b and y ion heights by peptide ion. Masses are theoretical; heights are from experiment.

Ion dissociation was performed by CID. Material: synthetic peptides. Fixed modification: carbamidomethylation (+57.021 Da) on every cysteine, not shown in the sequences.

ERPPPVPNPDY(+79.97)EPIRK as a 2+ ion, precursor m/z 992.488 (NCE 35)
286.151 4 b2+
513.351 13 y4+
577.309 2 b5+
642.393 2 y5+
654.803 1 y10++
676.378 11 b6+
773.430 2 b7+
801.390 4 y13++
841.385 5 b14++
849.916 1 y14++
885.423 50 y6+
887.473 7 b8+
919.435 100 b15++
984.526 25 b9+
1000.450 1 y7+
1097.503 5 y8+
1099.553 25 b10+
1211.546 4 y9+
1308.598 14 y10+
1407.667 1 y11+
1471.625 1 b12+
1504.720 2 y12+
1601.772 13 y13+
1681.762 7 b14+
1698.825 22 y14+

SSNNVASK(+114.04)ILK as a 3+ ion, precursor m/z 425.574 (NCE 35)
147.113 26 y1+
175.071 21 b2+
187.144 6 y3++
260.197 25 y2+
289.114 1 b3+
308.213 7 y4++
351.729 30 y5++
373.281 21 y3+
387.248 68 y6++
403.157 30 b4+
436.782 17 y7++
451.720 2 b8++
493.803 25 y8++
502.226 51 b5+
508.262 6 b9++
550.825 100 y9++
564.804 10 b10++
573.263 12 b6+
594.341 46 y10++
615.419 14 y4+
660.295 3 b7+
702.451 63 y5+
773.488 37 y6+
872.556 6 y7+
902.433 2 b8+
1015.517 3 b9+

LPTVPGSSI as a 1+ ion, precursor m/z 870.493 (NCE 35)
411.260 6 b4+
460.240 100 y5+
559.309 8 y6+
565.334 2 b6+
652.366 5 b7+
660.356 8 y7+
739.398 9 b8+
757.409 8 y8+

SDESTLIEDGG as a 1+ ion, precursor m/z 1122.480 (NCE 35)
332.109 2 b3+
377.130 2 y4+
419.141 2 b4+
490.214 9 y5+
520.189 3 b5+
603.298 8 y6+
633.273 48 b6+
704.346 10 y7+
746.357 100 b7+
791.378 10 y8+
875.399 66 b8+
920.421 7 y9+
990.426 96 b9+
1035.448 2 y10+
1047.448 49 b10+

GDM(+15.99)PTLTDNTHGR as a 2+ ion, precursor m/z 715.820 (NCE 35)
232.140 10 y2+
320.091 10 b3+
369.199 6 y3+
400.686 2 y7++
457.228 1 y8++
470.247 8 y4+
507.752 4 y9++
518.192 4 b5+
556.278 48 y10++
584.290 30 y5+
600.253 1 b11++
628.764 4 b12++
629.796 100 y11++
631.276 15 b6+
687.309 4 y12++
699.317 35 y6+
732.323 3 b7+
800.365 56 y7+
847.350 6 b8+
913.449 20 y8+
961.393 3 b9+
1014.496 7 y9+
1111.549 65 y10+
1199.500 7 b11+
1256.521 3 b12+